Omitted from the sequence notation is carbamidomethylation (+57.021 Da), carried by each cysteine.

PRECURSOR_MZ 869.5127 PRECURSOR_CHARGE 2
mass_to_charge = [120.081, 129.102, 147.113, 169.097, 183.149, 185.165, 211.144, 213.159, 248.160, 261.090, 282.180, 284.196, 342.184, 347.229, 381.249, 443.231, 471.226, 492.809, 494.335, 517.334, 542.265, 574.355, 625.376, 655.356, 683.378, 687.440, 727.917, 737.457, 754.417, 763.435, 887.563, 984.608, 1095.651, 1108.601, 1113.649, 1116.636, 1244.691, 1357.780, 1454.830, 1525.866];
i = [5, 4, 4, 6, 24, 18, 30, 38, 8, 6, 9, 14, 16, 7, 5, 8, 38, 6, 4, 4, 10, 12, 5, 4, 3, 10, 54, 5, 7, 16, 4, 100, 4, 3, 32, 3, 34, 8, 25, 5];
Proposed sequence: VLAPLMEPSILGGIVTK - 99%
Calculated monoisotopic mass: 1737.0110 Da; Precursor mass error: -0.1 ppm; Neutral mass: 1737.011 Da; Residues the ladder does not order: V1-L2, S9-I10, G13-I14
Peak assignments: [(147.113, "y1 +K"), (248.160, "y2 +T"), (347.229, "y3 +V"), (517.334, "y5 +GI"), (574.355, "y6 +G"), (687.440, "y7 +L"), (887.563, "y9 +SI"), (984.608, "y10 +P"), (492.809, "y10++"), (1113.649, "y11 +E"), (1244.691, "y12 +M"), (1357.780, "y13 +L"), (1454.830, "y14 +P"), (727.917, "y14++"), (1525.866, "y15 +A"), (763.435, "y15++"), (213.159, "b2 +VL"), (284.196, "b3 +A"), (381.249, "b4 +P"), (494.335, "b5 +L"), (625.376, "b6 +M"), (754.417, "b7 +E"), (129.102, "y1-H2O"), (185.165, "a2"), (169.097, "internal AP"), (183.149, "internal PL-CO"), (211.144, "internal PL"), (261.090, "internal ME"), (282.180, "internal LAP"), (342.184, "internal PLM"), (471.226, "internal PLME")]

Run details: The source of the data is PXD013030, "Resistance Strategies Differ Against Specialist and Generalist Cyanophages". Digestion of the proteins employed trypsin. Instrument: Q Exactive; fragmentation: HCD.